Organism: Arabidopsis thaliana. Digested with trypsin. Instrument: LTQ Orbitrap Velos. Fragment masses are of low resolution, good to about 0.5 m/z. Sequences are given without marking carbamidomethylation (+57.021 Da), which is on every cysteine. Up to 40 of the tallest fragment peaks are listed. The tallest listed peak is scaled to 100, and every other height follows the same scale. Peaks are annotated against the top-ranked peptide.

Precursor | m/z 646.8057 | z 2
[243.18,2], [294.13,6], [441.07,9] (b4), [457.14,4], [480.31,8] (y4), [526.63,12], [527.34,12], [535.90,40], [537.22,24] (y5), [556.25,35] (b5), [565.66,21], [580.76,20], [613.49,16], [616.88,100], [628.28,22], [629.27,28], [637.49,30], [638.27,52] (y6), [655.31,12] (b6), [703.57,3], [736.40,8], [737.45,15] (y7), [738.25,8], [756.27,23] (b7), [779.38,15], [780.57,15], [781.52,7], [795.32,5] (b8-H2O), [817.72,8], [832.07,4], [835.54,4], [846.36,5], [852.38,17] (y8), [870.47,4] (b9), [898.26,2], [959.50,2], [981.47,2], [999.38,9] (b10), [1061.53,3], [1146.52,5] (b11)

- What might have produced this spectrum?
  [Gln->pyro-Glu]-QSLEDVTGGEFK
Probability: 99%

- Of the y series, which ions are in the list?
  y4, y5, y6, y7 and y8.

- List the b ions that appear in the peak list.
  b4, b5, b6, b7, b9, b10 and b11.

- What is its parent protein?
  (thale cress) hypothetical protein (AT9943_LOCUS8433, A0A7G2EF98), residues 195 to 206; it is shared, with other genes numbering 4.

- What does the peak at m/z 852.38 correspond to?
  You are looking at y8 at m/z 852.38, which corresponds to the last 8 residues (DVTGGEFK), charge 1+.